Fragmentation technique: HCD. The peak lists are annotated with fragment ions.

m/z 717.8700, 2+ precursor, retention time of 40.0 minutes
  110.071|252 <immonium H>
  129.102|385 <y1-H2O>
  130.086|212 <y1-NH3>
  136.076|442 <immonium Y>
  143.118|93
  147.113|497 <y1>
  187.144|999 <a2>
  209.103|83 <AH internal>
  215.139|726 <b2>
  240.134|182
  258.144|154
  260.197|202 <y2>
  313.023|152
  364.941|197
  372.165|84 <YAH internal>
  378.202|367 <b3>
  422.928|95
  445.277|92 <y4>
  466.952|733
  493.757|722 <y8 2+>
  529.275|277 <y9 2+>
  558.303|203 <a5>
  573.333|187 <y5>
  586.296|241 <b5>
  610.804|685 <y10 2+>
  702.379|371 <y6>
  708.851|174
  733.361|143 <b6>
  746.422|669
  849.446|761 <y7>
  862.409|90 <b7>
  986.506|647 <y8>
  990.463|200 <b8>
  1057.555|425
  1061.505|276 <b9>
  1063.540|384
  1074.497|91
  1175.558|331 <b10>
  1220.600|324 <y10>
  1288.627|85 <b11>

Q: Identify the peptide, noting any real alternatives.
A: TLYAHFEQANIK
Certainty: high, 99%
Alternative assignments: none close

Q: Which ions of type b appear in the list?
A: b2, b3, b5, b6, b7, b8, b9, b10 and b11.

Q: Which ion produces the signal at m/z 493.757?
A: m/z 493.757 is due to y8 2+, that is, the last 8 residues (HFEQANIK), charge 2+.

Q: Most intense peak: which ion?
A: The peak at m/z 187.144 belongs to a2, i.e. the first 2 residues (TL), charge 1+, minus CO.

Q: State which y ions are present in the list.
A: y1, y2, y4, y5, y6, y7, y8, y9 and y10.